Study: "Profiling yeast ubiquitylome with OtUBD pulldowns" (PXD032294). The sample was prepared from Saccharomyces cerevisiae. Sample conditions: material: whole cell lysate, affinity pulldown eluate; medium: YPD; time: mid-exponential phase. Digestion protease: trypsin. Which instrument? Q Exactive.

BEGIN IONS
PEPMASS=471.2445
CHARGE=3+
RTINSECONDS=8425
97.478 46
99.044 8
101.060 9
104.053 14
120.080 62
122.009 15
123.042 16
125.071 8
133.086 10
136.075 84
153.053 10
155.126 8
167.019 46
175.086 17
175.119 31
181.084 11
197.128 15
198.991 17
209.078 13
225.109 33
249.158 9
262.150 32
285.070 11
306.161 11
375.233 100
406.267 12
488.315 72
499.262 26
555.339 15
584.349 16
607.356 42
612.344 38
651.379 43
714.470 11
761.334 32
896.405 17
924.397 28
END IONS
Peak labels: y1 +R = 175.119; y2 +S = 262.150; y3 +L = 375.233; y4 +L = 488.315; y5 +Y = 651.379; b5 = 499.262; b6 +L = 612.344; b7 +C[Methylthio] = 761.334; b8 +Y = 924.397; a6 = 584.349; a8 = 896.405; Y immonium = 136.075
First choice: LRDGGLC[Methylthio]YLLSR
ID confidence: 99%
Lower-ranked matches: none in contention
Calculated monoisotopic mass: 1410.7112 Da
Error: +0.3 ppm
Intensity explained: 53%
Bond coverage: 7 of 11
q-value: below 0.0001
Stretches of unproven order: L1-G5